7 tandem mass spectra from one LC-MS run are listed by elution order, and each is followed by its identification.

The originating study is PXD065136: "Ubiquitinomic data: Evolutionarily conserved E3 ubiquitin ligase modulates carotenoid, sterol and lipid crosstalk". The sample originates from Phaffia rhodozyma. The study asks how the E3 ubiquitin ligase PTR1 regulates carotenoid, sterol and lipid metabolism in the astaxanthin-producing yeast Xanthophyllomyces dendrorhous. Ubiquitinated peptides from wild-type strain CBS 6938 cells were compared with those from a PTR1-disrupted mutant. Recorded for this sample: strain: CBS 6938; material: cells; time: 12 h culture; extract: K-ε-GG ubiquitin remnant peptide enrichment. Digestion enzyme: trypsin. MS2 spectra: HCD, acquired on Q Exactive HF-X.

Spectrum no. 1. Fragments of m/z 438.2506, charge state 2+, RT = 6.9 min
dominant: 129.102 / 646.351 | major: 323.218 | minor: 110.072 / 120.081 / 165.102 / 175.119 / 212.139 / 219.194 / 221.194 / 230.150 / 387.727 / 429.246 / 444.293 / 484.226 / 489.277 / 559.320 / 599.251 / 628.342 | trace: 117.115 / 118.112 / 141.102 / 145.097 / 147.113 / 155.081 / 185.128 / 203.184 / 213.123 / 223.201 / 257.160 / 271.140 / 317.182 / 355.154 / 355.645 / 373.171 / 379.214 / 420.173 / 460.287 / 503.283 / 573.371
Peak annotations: 175.119: y1, 212.139: b2-H2O, 213.123: b2-NH3, 230.150: b2, 257.160: y2-NH3, 317.182: b3, 373.171: SDAV internal, 379.214: y7-NH3++, 387.727: y7++, 429.246: prec-H2O++, 444.293: y4, 559.320: y5, 628.342: y6-H2O, 646.351: y6
Assignment: TKSDAVVR
Certainty: confident
Precursor error: -0.7 ppm
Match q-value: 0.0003
Measured neutral mass: 874.487 Da

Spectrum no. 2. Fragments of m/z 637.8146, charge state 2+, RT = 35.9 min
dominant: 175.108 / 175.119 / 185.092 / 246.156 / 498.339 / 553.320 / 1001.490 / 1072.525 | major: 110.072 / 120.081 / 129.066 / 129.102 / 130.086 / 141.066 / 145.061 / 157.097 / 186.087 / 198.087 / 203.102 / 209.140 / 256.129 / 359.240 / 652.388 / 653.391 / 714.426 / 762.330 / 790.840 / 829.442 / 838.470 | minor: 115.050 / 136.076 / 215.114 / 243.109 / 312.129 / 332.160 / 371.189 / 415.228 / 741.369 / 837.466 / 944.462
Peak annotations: 129.066: AG internal, 175.108: a2, 175.119: y1, 185.092: b2-H2O, 203.102: b2, 256.129: b3-H2O, 415.228: y7++, 498.339: y4, 829.442: y7, 944.462: y8, 1001.490: y9, 1072.525: y10
Assignment: TTAGDDSEPILR
Certainty: confident
Precursor error: -0.3 ppm
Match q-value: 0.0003
Measured neutral mass: 1273.615 Da

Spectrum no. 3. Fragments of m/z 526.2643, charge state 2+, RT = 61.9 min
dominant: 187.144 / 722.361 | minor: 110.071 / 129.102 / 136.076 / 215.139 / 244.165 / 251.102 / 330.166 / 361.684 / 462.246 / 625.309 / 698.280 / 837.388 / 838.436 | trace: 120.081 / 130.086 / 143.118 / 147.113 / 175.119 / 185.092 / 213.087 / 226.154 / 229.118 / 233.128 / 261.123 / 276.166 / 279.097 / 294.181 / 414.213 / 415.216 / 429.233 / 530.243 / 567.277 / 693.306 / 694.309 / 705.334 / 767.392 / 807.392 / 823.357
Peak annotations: 136.076: imm Y, 175.119: y1, 185.092: DP-CO internal, 187.144: a2, 213.087: DP internal, 215.139: b2, 229.118: LD internal, 233.128: PY-CO internal, 261.123: PY internal, 276.166: y2, 330.166: b3, 361.684: y5++, 462.246: y3, 625.309: y4, 705.334: y5-NH3, 722.361: y5, 837.388: y6
Assignment: TLDPYWTR
Certainty: confident
Precursor error: +0.6 ppm
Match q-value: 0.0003
Measured neutral mass: 1050.514 Da

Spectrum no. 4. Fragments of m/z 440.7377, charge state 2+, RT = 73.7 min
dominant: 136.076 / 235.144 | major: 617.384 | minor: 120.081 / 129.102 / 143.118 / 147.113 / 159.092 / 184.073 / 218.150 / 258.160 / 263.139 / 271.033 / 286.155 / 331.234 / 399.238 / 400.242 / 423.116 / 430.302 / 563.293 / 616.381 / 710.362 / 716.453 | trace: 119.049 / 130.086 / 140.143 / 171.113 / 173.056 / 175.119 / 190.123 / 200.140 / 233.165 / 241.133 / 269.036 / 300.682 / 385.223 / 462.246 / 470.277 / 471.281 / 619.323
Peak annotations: 120.081: imm F, 143.118: a2, 159.092: imm W, 171.113: b2, 175.119: y1, 462.246: y3, 563.293: y4, 710.362: y5
Assignment: GIFTTWR
Certainty: probable
Precursor error: +0.6 ppm
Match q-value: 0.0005
Measured neutral mass: 879.461 Da

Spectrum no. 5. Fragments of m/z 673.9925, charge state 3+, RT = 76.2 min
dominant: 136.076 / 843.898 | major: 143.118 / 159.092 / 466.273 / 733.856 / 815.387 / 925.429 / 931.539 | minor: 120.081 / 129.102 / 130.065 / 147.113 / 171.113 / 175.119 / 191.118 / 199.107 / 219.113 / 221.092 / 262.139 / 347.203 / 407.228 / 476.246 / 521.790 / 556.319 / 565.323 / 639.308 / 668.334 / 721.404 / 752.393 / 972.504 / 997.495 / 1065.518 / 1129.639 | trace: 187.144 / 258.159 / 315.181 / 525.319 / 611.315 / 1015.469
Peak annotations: 136.076: imm Y, 143.118: a2, 171.113: b2, 175.119: y1, 221.092: YG internal, 258.159: y2-H2O, 347.203: y3, 476.246: y4, 611.315: y10++, 639.308: y5, 668.334: y11++, 733.856: y12++, 752.393: y6, 815.387: y13++, 843.898: y14++, 925.429: y15++, 1065.518: y9
Assignment: GLYGYMNRPSELYEATR
Certainty: confident
Precursor error: +1.8 ppm
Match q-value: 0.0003
Measured neutral mass: 2018.956 Da
Apparently also in the isolation window: AFPTPIWKPYK [z=2] - 147.113: y1, 219.113: b2, 407.228: y3, 721.404: y5, 931.539: y7, 1129.639: y9

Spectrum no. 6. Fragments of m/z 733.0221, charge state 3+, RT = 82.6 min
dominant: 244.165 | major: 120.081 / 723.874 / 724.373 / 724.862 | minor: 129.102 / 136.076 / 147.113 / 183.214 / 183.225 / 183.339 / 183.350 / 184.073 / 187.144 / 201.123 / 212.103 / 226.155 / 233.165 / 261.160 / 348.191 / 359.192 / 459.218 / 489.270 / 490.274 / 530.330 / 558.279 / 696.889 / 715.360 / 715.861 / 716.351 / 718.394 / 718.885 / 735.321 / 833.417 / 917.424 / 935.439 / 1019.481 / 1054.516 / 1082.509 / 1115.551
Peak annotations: 120.081: imm F, 129.102: y1-H2O, 136.076: imm Y, 147.113: y1, 348.191: ISF internal, 459.218: b8-H2O++, 530.330: y5, 558.279: y11++, 718.394: y7, 735.321: b6, 833.417: y8, 917.424: b8-H2O, 935.439: b8, 1054.516: a9, 1082.509: b9, 1115.551: y11
Assignment: RPTGC[Carbamidomethyl]YISFPNADGMAAQLK
Certainty: probable
Precursor error: -0.5 ppm
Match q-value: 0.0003
Measured neutral mass: 2196.044 Da

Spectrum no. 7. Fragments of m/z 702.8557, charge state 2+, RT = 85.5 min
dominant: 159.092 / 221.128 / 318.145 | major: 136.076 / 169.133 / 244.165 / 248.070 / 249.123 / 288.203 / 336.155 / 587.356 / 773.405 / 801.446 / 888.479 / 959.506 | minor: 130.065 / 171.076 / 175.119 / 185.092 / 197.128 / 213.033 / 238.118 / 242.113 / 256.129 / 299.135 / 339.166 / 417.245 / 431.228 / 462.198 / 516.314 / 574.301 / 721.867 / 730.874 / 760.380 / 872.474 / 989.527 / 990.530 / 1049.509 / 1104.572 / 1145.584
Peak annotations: 159.092: imm W, 171.076: b2-H2O, 175.119: y1, 242.113: b3-H2O, 773.405: y6, 872.474: y7, 959.506: y8, 1145.584: y9
Assignment: STAWSVWNQLGR
Certainty: probable
Precursor error: +1.6 ppm
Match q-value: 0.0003
Measured neutral mass: 1403.697 Da